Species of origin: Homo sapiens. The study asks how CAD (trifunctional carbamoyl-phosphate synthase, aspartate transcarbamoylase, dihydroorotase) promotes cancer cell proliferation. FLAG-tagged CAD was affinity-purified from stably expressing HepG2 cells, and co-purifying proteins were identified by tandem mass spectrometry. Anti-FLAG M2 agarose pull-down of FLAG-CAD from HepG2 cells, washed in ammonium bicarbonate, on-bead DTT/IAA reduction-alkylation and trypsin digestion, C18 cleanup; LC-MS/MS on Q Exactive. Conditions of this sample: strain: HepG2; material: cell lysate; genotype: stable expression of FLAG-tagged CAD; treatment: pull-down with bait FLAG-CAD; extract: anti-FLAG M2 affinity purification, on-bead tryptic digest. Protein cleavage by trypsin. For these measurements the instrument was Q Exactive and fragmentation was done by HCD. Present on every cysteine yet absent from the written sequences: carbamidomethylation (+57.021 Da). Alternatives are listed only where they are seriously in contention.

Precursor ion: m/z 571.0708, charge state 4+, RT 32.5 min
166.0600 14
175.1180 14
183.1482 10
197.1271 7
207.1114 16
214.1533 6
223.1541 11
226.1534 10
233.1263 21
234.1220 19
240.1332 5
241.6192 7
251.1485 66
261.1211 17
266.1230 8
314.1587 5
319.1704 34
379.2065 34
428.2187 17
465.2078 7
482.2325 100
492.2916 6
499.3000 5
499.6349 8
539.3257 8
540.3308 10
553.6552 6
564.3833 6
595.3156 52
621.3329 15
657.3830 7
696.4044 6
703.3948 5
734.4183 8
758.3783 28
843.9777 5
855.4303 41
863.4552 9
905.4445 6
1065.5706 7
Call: LHQIELEKPKPIPYIYGSR - firm, 99%
Molecular formula: C107H169N27O28
Theoretical neutral mass: 2280.2630 Da
Precursor error: -3.9 ppm
Explained intensity: 80%
Bonds covered: 14 of 18
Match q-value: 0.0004
Protein match: Glucose-6-phosphate 1-dehydrogenase (G6PD, P11413)
Order taken from the database: L1-H2, K8-K10, G17-S18
Marked peaks: 482.2325 (y4); 251.1485 (b2); 595.3156 (y5); 855.4303 (y7); 319.1704 (y3); 379.2065 (b3); 758.3783 (y6); 233.1263 (internal PY-CO); 261.1211 (internal PY); 428.2187 (y7^2); 621.3329 (b5); 175.1180 (y1); 223.1541 (a2); 226.1534 (internal KP); 863.4552 (b7); 734.4183 (b6); 266.1230 (internal HQ); 465.2078 (y4-NH3); 657.3830 (b11^2); 241.6192 (y4^2); 1065.5706 (y9); 492.2916 (b4); 696.4044 (internal PKPIPY); 843.9777 (b14^2)